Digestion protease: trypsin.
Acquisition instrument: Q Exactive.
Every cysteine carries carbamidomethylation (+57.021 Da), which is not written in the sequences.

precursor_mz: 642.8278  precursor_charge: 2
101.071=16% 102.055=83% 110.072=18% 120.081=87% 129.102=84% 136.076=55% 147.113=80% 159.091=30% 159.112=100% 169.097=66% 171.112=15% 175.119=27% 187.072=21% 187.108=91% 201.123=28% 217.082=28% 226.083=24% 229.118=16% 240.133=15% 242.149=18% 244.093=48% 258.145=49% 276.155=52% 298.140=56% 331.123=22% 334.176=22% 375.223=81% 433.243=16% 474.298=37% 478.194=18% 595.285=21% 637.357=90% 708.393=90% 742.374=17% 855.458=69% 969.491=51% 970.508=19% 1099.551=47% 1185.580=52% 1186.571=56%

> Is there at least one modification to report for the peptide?
No, there is none to report.

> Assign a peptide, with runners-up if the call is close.
VSENFAYVVEK
Assignment confidence: 0.99
Next best: -

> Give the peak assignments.
147.113 (y1); 276.155 (y2); 375.223 (y3); 637.357 (y5); 708.393 (y6); 855.458 (y7); 1185.580 (y10); 187.108 (b2); 129.102 (y1-18); 258.145 (y2-18); 169.097 (b2-18); 298.140 (b3-18); 159.112 (a2); 201.123 (internal VE-28); 217.082 (internal SE); 226.083 (internal EN-18); 229.118 (internal VE); 244.093 (internal EN); 331.123 (internal SEN); 334.176 (internal AYV); 433.243 (internal AYVV); 478.194 (internal SENF); 102.055 (imm E); 120.081 (imm F); 136.076 (imm Y)